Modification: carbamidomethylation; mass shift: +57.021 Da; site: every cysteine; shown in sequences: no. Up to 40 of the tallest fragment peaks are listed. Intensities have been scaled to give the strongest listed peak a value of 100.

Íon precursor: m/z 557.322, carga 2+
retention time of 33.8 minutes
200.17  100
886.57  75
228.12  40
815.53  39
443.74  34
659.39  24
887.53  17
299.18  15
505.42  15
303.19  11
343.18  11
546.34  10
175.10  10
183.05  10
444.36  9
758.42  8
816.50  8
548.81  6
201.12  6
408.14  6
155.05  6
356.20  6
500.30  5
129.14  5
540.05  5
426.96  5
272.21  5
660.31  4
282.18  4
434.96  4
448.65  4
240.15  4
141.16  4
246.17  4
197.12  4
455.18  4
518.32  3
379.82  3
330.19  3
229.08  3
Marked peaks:
175.10  y1
303.19  y2
546.34  y4
659.39  y5
330.19  y5 2+
758.42  y6
379.82  y6 2+
815.53  y7
886.57  y8
443.74  y8 2+
500.30  y9 2+
228.12  b2
299.18  b3
356.20  b4
455.18  b5
282.18  b3-NH3
200.17  a2
660.31  y5 isotope
816.50  y7 isotope
887.53  y8 isotope
Proposed sequence: NIAGVLNEKR - almost certain, 99%
Theoretical neutral mass: 1112.6302 Da; Backbone bonds with an ion: 8 of 9; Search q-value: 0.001; Protein: Phosphoribosylformylglycinamidine synthase subunit PurQ (purQ, A0A7Y7QV84); Protein positions: 178-187

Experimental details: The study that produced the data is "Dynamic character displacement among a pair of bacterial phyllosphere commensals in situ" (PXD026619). Organisms in this study: Rhizobium sp. Leaf68 and Sphingomonas sp. Leaf257. Cleavage enzyme: trypsin. Note that the data were acquired on Orbitrap Fusion with HCD fragmentation. Fragment m/z values are accurate only to about 0.5.